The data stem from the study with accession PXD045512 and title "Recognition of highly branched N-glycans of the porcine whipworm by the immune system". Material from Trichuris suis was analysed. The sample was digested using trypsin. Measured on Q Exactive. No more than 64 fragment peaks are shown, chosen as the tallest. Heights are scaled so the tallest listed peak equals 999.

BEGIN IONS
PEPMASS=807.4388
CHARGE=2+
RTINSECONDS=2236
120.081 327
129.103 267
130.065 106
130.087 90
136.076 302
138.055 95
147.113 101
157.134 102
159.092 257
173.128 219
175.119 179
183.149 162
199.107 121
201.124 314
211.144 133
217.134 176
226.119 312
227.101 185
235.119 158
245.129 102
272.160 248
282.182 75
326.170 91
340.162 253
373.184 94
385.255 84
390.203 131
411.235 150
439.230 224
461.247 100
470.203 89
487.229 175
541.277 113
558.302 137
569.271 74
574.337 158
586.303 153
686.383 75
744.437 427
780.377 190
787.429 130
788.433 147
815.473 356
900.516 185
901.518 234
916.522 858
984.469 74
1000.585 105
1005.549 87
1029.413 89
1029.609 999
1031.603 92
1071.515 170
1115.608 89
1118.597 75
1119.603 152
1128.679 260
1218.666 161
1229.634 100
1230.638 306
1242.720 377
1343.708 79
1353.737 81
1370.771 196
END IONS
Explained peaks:
m/z 175.119: y1 +R
m/z 385.255: y3 +PI
m/z 686.383: y6 +ETA
m/z 787.429: y7 +T
m/z 900.516: y8 +L
m/z 201.124: b2 +SL
m/z 272.160: b3 +A
m/z 1229.634: b12
m/z 173.128: a2
What it could be:
- SLAIDDVLTETAPIR [90%]
Formula: C70H120N18O25
Share of listed intensity explained: 13%
Backbone bonds with an ion: 7 of 14
Measured neutral mass: 1612.863 Da
Order taken from the database: S1-L2, I4-V7, E10-A12, P13-I14